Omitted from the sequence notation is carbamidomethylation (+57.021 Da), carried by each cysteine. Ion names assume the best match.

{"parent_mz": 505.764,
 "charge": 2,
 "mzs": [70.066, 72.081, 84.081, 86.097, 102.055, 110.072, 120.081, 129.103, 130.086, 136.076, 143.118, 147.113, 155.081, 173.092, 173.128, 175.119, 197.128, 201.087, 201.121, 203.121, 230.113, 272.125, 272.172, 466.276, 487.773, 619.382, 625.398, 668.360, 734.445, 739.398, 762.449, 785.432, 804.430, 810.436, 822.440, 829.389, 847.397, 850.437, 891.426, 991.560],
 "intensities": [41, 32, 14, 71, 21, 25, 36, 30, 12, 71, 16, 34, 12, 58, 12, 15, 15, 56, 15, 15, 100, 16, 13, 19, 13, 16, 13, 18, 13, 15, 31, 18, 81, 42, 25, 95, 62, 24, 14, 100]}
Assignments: 84.081 Imm-K-NH3 | 86.097 Imm-L/I | 102.055 Imm-E | 120.081 Imm-F | 129.103 y1-H2O | 130.086 y1-NH3 | 147.113 y1 | 173.092 a2 | 201.087 b2 | 230.113 int. AAS | 272.125 b3 | 668.360 y6 | 739.398 y7 | 810.436 y8
Proposed peptide: AEAASLFSSK, good
Mods: none
Matched intensity: 39%
Cleavages seen: 4 of 9
Measured neutral mass: 1009.513 Da
Residues the ladder does not order: A1-E2, S5-S9

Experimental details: The analysed material came from Arabidopsis thaliana. Recorded for this sample: strain: Col-0; material: root; treatment: biotin 150 µM, 1 h; extract: streptavidin pull-down of biotinylated proteins. Enzymatic digestion was performed using trypsin. Data acquired on Q Exactive HF. Multiply charged fragments may be listed at their singly charged m/z, since the data were charge-deconvoluted.